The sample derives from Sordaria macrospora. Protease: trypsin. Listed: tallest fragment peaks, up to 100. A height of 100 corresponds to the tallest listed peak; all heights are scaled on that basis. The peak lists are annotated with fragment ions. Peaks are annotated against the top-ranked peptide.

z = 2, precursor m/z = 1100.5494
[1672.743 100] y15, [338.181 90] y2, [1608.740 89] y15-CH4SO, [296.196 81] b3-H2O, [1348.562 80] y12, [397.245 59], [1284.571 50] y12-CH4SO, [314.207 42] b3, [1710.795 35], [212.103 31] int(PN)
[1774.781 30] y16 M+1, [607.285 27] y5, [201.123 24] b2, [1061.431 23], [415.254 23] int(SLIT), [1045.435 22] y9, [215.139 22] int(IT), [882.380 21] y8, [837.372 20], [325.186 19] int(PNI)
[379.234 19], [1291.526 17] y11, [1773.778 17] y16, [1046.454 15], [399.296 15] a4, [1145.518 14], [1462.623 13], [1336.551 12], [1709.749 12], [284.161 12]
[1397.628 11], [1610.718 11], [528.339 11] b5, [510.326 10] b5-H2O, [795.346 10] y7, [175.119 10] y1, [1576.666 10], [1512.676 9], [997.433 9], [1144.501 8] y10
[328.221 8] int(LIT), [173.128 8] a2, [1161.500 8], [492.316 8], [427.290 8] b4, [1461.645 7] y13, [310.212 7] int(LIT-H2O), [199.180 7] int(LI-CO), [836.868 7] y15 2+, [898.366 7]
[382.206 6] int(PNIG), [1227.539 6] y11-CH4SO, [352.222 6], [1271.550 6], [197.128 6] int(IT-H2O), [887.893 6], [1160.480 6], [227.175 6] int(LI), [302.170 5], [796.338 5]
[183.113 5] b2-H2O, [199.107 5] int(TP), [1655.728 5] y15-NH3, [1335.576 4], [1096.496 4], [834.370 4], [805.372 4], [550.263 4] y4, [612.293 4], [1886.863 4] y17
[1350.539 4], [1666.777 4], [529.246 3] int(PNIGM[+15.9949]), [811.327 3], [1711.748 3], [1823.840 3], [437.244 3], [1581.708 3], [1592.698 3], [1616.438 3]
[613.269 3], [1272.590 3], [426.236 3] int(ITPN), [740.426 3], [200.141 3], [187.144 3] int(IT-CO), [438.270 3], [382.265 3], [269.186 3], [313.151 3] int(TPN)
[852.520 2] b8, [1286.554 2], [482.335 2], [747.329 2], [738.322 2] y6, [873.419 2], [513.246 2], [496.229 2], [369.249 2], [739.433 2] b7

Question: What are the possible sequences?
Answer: ISLITPNIGM[+15.9949]VYSGMGPDYR
Confidence in the match: high, 90%

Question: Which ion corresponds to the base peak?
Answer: m/z 1672.743: y15, the last 15 residues (PNIGMVYSGMGPDYR), charge 1+.

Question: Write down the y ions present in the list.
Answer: y1, y2, y4, y5, y6, y7, y8, y9, y10, y11, y12, y13, y15, y16 and y17.